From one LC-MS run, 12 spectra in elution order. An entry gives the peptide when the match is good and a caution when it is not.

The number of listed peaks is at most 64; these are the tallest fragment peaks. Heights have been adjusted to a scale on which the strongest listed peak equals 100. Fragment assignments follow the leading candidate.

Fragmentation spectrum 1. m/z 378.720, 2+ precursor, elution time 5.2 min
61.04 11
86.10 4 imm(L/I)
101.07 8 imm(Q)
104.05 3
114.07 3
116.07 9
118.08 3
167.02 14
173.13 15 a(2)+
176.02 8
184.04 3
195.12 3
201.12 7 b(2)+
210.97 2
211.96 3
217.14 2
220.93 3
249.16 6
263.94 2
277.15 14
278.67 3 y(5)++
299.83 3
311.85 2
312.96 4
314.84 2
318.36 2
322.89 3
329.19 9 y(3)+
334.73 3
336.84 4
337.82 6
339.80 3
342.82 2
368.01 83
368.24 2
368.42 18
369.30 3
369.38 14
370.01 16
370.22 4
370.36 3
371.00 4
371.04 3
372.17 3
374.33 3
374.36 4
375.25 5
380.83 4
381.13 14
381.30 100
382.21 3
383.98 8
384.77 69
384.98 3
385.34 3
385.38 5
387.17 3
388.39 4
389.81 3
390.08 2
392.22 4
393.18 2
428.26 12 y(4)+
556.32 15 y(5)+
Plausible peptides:
  SLQVGPR, probability 75%
Measured neutral mass: 755.425 Da

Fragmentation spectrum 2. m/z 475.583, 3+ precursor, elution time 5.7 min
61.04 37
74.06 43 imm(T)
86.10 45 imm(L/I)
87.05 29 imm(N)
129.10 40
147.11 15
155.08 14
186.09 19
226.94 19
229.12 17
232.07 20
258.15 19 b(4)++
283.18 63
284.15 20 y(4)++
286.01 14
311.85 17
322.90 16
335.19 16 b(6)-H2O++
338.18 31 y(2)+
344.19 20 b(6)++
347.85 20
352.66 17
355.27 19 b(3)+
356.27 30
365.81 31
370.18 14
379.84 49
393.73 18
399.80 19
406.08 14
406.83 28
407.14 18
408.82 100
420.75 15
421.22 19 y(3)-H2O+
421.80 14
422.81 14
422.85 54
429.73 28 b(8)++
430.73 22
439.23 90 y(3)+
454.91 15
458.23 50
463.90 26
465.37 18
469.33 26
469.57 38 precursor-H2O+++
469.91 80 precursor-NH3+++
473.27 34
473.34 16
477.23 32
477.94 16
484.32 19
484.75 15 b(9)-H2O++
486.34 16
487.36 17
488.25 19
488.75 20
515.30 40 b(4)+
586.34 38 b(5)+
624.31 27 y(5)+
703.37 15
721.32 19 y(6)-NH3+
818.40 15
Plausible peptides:
  KLIC[Carbamidomethyl]ATNGQTYR, probability 99%
Modifications: carbamidomethylation on C4; Matched intensity: 36%; Measured neutral mass: 1423.727 Da

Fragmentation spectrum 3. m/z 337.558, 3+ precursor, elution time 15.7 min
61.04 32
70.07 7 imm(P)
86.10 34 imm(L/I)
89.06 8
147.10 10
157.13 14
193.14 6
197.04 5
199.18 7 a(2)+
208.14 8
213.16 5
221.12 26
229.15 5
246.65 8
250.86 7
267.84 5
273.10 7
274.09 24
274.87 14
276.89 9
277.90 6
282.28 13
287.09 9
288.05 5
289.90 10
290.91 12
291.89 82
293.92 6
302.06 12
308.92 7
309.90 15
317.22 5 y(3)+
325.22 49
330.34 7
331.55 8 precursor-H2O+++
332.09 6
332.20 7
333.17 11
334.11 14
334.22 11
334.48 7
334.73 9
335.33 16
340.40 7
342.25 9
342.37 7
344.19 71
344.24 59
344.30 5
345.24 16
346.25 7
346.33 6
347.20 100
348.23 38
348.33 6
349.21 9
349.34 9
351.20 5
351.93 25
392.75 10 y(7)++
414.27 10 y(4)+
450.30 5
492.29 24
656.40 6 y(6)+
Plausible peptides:
  LIKLEPGLK, probability 90%
Modifications: none; Matched intensity: 9%; Measured neutral mass: 1009.652 Da

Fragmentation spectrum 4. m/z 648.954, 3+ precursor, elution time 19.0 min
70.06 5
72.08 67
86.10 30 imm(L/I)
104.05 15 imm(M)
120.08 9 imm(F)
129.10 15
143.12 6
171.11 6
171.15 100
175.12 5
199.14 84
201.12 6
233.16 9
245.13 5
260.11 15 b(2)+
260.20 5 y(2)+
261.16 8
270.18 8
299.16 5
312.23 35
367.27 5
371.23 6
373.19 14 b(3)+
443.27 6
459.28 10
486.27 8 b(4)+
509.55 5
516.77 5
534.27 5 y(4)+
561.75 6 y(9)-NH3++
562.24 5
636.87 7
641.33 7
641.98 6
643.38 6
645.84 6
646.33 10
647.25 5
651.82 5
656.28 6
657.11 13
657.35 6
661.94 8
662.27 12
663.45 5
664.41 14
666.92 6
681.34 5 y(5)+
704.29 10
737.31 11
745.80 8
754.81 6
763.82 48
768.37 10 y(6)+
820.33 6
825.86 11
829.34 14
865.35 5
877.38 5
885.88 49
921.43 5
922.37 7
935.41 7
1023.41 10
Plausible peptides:
  MQIIC[Carbamidomethyl]C[Carbamidomethyl]QNESFC[Carbamidomethyl]NKI, probability 90%
Modifications: carbamidomethylation on C5, carbamidomethylation on C6 and carbamidomethylation on C12; Matched intensity: 14%; Measured neutral mass: 1943.840 Da

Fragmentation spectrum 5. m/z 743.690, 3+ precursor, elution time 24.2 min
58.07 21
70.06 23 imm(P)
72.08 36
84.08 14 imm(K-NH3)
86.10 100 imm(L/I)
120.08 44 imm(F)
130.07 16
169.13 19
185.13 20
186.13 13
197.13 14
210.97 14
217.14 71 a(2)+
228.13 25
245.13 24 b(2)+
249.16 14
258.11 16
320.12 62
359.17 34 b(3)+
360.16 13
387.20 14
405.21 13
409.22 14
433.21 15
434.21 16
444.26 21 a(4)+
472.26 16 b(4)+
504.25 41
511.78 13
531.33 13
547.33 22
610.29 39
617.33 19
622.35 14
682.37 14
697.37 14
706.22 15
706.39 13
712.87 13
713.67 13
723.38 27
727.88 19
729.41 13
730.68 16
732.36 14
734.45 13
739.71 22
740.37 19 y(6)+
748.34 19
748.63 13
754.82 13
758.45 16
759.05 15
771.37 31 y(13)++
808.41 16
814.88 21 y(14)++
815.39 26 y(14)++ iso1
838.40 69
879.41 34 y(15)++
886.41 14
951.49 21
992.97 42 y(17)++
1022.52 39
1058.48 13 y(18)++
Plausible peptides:
  LMNLESPGIDKMC[Carbamidomethyl]FSSIMR, probability 90%
Modifications: carbamidomethylation on C13; Matched intensity: 36%; Measured neutral mass: 2228.048 Da

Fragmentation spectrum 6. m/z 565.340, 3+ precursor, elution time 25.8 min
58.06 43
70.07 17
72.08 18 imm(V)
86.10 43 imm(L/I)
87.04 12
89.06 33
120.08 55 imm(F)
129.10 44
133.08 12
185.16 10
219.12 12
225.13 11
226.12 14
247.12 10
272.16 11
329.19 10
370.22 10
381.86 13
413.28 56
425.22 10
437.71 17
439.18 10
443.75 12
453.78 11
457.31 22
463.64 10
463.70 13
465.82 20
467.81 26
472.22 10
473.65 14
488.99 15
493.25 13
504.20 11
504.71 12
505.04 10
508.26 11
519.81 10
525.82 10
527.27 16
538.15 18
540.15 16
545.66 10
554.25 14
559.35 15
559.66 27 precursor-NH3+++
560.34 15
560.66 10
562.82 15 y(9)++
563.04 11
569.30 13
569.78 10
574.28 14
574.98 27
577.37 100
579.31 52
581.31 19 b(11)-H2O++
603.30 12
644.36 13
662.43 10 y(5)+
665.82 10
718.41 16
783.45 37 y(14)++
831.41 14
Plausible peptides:
  KSGLIALSDFFVLKR, probability 60%
Measured neutral mass: 1692.998 Da

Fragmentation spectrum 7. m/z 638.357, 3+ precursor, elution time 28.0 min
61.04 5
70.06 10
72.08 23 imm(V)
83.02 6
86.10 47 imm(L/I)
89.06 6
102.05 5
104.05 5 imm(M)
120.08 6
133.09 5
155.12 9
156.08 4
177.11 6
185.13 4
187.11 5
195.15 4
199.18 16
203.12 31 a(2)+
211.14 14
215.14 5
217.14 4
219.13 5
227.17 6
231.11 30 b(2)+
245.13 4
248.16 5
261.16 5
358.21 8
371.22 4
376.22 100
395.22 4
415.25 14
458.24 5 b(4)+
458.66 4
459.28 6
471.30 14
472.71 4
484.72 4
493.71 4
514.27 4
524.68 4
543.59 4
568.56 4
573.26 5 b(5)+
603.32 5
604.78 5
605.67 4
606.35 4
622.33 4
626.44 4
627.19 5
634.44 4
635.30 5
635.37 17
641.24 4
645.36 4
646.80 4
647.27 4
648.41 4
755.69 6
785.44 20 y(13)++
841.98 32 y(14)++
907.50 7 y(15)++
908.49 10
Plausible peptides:
  VMLNDLQLVLDDLQKR, probability 90%
Modifications: none; Matched intensity: 33%; Measured neutral mass: 1912.049 Da

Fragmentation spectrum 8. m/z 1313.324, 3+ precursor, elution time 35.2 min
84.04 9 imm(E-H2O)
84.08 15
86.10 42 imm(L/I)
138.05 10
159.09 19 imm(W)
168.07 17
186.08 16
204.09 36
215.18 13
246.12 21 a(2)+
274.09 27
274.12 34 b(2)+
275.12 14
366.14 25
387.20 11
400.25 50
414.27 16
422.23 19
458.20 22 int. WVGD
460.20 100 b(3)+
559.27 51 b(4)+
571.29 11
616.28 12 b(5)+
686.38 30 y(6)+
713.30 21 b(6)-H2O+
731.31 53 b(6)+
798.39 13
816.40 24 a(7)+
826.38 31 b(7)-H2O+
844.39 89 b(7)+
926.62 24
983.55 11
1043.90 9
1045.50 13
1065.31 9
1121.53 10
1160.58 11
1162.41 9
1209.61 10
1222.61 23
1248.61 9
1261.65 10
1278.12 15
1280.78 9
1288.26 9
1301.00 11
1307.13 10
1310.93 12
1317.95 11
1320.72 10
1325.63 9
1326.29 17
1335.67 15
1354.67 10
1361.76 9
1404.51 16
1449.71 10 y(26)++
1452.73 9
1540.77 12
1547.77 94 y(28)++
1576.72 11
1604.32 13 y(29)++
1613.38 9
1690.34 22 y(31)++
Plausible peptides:
  SWWVGDIPVSGSLLTDWSQDTMNELHLAIPAEITR, probability 60%
Measured neutral mass: 3936.950 Da

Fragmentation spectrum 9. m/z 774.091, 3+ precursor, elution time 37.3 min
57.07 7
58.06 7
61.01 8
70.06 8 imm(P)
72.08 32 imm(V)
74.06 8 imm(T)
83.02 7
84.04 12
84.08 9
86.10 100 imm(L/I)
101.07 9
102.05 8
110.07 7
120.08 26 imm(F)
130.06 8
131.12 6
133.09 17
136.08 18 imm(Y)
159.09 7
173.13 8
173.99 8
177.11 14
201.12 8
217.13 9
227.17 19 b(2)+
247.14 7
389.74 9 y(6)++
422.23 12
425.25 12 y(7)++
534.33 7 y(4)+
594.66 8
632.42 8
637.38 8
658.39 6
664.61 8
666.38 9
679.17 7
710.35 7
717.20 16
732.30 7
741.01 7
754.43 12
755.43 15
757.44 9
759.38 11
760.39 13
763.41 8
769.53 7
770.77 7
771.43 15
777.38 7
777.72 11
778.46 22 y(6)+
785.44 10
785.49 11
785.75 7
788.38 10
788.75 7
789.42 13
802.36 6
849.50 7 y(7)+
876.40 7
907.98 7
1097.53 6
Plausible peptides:
  LLAVMTLYFGSGFAAPFFIVR, probability 60%
Measured neutral mass: 2319.251 Da

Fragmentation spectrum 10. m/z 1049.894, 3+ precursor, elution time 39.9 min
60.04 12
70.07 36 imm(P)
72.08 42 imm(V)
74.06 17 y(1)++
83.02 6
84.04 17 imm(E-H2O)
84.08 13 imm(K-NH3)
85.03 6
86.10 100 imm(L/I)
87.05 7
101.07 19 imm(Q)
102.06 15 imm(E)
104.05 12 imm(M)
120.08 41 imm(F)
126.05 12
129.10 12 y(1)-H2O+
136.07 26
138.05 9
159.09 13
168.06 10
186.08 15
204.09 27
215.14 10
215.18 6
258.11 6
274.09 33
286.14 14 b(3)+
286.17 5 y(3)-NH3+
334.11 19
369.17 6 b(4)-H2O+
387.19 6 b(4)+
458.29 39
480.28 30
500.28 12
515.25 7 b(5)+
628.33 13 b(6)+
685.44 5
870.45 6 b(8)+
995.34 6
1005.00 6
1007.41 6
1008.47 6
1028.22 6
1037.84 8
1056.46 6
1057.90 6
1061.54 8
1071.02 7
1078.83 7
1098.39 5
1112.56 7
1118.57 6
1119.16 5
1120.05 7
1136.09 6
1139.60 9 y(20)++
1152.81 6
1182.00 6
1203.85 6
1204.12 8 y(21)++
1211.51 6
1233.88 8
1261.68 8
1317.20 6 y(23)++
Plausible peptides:
  DVATQILEGELFDFDLEVKPMLEVLVGK, probability 90%
Modifications: none; Matched intensity: 47%; Measured neutral mass: 3146.660 Da

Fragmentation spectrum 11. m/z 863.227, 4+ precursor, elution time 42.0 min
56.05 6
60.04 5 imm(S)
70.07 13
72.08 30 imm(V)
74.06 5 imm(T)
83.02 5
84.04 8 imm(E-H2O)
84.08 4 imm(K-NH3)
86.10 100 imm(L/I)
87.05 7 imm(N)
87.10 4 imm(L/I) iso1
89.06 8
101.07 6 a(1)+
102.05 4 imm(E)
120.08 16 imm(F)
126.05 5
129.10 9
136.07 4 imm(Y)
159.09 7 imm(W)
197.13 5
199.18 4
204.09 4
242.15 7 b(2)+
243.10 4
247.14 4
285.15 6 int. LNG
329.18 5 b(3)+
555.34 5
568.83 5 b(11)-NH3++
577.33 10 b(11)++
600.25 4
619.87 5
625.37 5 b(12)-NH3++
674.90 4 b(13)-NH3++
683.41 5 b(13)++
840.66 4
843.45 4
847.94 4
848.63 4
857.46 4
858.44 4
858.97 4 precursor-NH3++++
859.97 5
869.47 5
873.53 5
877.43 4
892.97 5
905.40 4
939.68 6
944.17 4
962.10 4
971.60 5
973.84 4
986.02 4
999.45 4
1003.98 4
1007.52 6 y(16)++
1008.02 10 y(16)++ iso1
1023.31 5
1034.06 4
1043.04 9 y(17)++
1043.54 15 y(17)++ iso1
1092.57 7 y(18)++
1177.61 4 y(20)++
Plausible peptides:
  QLSVKEALLNGLVATEVWMWFYVGEIIGKR, probability 60%
Measured neutral mass: 3448.879 Da

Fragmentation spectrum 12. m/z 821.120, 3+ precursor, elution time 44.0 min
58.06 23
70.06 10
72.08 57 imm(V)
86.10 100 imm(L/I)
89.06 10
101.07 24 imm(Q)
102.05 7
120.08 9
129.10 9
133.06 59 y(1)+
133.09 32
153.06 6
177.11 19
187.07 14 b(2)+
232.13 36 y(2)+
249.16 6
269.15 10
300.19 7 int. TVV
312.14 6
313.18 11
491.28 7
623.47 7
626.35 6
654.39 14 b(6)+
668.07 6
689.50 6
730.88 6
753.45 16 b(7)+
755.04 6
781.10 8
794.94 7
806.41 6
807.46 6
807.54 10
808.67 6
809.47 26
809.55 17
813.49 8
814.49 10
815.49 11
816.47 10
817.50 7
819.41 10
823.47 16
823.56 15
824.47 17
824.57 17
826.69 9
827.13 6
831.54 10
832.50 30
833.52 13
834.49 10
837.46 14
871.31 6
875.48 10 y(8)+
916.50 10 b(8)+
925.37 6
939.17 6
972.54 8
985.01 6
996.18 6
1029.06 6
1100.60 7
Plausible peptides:
  ADIQLLVYTIDDLIDKLSTVVN, probability 90%
Modifications: none; Matched intensity: 39%; Measured neutral mass: 2460.338 Da

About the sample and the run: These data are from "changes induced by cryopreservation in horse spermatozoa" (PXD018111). organism=Equus caballus. Protein cleavage by trypsin. The fragmentation method was CID.